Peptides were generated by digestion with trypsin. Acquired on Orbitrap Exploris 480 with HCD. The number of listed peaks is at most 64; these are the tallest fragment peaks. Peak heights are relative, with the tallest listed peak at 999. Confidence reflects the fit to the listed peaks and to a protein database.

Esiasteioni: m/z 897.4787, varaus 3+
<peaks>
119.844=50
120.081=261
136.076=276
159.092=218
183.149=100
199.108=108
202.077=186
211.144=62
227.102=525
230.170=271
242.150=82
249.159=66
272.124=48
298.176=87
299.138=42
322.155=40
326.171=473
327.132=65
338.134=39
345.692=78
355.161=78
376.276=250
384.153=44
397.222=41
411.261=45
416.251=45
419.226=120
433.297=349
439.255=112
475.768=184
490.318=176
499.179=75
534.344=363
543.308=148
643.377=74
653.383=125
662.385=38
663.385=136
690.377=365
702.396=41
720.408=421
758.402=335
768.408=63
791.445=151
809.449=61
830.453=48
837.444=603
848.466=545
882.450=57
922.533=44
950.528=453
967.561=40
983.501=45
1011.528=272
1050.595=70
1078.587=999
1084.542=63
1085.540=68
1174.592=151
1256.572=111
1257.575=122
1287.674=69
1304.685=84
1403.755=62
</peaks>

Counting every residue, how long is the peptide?
Peptide length = 20 residues.

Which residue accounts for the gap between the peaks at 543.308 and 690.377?
The interval measures 147.069 and matches phenylalanine (F), residue mass 147.068.

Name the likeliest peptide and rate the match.
[TMT6plex]-ANQFFIQPEVLYYGAGETGK[TMT6plex], 99%

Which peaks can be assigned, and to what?
  120.081 imm. F
  136.076 imm. Y
  199.108 int. PE-CO
  227.102 int. PE
  230.170 cleaved tag
  242.150 int. IQ
  299.138 int. YY-CO
  326.171 int. PEV
  327.132 int. YY
  355.161 int. QPE
  376.276 y1
  384.153 int. YYG
  433.297 y2
  439.255 int. PEVL
  534.344 y3
  543.308 b3
  662.385 a4
  663.385 y4
  690.377 b4
  702.396 y5-H2O
  720.408 y5
  758.402 y12^2
  791.445 y6
  809.449 a5
  830.453 y7-H2O
  837.444 b5
  848.466 y7
  922.533 a6
  950.528 b6
  1011.528 y8
  1050.595 a7
  1078.587 b7
  1174.592 y9
  1287.674 y10
  1304.685 b9
  1403.755 b10

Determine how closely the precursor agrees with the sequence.
From the calculated m/z, 897.4792, an error of -0.5 ppm follows.